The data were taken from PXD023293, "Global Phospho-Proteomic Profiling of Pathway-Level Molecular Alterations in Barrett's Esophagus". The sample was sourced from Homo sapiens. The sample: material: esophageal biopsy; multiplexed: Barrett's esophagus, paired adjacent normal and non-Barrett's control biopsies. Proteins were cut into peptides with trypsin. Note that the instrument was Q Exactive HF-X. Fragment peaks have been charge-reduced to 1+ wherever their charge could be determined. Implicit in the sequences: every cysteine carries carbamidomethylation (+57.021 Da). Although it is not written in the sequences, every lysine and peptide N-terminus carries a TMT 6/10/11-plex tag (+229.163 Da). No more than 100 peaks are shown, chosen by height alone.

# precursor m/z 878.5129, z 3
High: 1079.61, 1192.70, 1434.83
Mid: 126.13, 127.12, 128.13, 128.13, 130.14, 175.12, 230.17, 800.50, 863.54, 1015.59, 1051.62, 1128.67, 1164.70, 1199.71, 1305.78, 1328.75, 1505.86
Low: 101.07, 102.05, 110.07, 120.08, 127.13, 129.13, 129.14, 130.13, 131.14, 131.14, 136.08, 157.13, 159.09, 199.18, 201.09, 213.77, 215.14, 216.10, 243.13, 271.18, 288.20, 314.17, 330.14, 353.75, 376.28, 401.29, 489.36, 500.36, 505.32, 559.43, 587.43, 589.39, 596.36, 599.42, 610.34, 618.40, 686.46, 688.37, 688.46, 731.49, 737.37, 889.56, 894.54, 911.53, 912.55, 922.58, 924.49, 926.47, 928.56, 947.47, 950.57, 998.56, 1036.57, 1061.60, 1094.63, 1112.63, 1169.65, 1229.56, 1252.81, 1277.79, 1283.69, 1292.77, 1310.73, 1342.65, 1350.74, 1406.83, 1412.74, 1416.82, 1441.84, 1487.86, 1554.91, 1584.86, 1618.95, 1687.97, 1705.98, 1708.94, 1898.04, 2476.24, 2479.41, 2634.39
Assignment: KFESEILEAISQNSVVIIR (almost certain)
PTMs: only the fixed ones; Chemical formula: C113[13C]8H203N27[15N]2O35; Monoisotopic mass: 2632.5205 Da; Bonds covered: 17 of 18; Protein's organism: Homo sapiens; Order not shown by the fragments: F2-E3
Fragment matches:
1079.61,b5
1434.83,b8
1192.70,b6
1305.78,b7
1505.86,b9
1015.59,y9
1051.62,a5
1164.70,a6
128.13,reporter
1128.67,y10
1328.75,y12
1199.71,y11
230.17,intact tag
127.12,reporter
130.14,reporter
175.12,y1
128.13,reporter
126.13,reporter
863.54,b3
800.50,y7
928.56,y8
127.13,reporter
130.13,reporter
1441.84,y13
131.14,reporter
131.14,reporter
129.14,reporter
950.57,b4
1406.83,a8
686.46,y6
401.29,y3
1277.79,a7
500.36,y4
1618.95,b10
288.20,y2
120.08,imm F
587.43,b1
243.13,EI internal
911.53,y8-17
922.58,a4
216.10,SQ internal
314.17,LEA internal
129.13,reporter
1310.73,y12-18
998.56,y9-17
1416.82,b8-18
599.42,y5
271.18,y2-17
1061.60,b5-18
559.43,a1
102.05,imm E
1487.86,b9-18
1554.91,y14
1687.97,b11-18
330.14,SQN internal
101.07,imm Q
201.09,EA internal
215.14,EI-28 internal
1705.98,b11